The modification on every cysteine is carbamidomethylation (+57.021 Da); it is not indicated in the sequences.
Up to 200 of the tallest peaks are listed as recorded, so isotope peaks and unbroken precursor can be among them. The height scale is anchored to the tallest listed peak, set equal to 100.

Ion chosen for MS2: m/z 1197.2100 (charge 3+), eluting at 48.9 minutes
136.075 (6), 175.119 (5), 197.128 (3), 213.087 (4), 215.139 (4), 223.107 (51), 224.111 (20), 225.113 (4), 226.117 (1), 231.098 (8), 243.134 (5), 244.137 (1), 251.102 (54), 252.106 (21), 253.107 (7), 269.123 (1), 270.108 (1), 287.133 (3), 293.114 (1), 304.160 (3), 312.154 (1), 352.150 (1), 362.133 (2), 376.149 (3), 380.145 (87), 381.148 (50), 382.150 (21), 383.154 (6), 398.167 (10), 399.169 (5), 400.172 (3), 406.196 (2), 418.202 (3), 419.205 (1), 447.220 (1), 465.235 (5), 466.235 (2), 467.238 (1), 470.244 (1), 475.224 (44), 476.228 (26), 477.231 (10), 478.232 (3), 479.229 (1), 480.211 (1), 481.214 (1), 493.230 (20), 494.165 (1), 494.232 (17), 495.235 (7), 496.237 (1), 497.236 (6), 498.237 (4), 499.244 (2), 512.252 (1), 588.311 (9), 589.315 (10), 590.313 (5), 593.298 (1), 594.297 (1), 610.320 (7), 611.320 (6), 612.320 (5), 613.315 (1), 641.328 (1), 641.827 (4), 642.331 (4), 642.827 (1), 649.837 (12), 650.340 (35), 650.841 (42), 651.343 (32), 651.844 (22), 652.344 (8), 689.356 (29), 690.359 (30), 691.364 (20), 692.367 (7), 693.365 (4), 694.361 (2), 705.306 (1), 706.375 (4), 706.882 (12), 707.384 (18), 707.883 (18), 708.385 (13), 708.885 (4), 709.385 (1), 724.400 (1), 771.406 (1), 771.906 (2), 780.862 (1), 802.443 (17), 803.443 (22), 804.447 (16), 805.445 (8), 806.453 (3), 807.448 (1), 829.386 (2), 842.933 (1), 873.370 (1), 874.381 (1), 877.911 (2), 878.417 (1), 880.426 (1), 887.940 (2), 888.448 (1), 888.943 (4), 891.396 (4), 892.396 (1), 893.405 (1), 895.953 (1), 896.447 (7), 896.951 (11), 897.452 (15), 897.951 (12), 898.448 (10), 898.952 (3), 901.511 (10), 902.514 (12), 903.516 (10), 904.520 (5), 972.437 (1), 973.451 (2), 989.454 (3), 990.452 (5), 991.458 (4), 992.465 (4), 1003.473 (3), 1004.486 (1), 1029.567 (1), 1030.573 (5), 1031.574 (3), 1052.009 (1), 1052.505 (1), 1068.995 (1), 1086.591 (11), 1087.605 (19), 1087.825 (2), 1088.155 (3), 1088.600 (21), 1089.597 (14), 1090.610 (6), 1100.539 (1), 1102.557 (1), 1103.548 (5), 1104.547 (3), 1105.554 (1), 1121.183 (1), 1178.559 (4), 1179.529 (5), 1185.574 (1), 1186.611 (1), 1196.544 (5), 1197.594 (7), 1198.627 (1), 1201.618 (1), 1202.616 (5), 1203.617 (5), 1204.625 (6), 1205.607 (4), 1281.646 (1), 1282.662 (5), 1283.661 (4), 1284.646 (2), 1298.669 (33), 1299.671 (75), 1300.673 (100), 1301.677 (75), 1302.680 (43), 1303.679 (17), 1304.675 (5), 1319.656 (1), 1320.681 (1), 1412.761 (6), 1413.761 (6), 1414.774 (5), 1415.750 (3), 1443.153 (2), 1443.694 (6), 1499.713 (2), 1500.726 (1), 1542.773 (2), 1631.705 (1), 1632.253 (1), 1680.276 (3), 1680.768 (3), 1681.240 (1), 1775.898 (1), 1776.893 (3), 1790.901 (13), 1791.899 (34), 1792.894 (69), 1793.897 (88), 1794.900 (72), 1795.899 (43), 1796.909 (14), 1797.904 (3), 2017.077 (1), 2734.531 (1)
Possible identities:
#1 DFEN(+0.98)EMATAASSSSLEKSYELPDGQVITIGNER - uncertain
#2 DFENEMATAASSSSLEKSYELPDGQVITIGNER picked at isotope +1 - outside chance
#3 DFENEMATAASSSSLEKSYELPDGQ(+0.98)VITIGNER - outside chance
Neutral mass: 3588.608 Da
Peak assignments for the leading candidate: y4 475.224 | y12 1298.669 | y6 689.356 | y4 isotope 476.228 | y7 802.443 | y16 1790.901 | y12++ 649.837 | y10 1086.591 | y4 2nd isotope 477.231 | y8 901.511 | y5 588.311 | Imm-Y 136.075 | y1 175.119 | y22-H2O++ 1202.616 | y13++ 706.375 | y4 3rd isotope 478.232 | y2 304.160 | y3 418.202 | y2-NH3 287.133 | y12-NH3 1281.646 | y11 1201.618 | y12-NH3++ 641.328 | y9 1029.567 | y16++ 895.953 | y3 isotope 419.205

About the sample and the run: The material is from Homo sapiens. How were the ions fragmented? By HCD.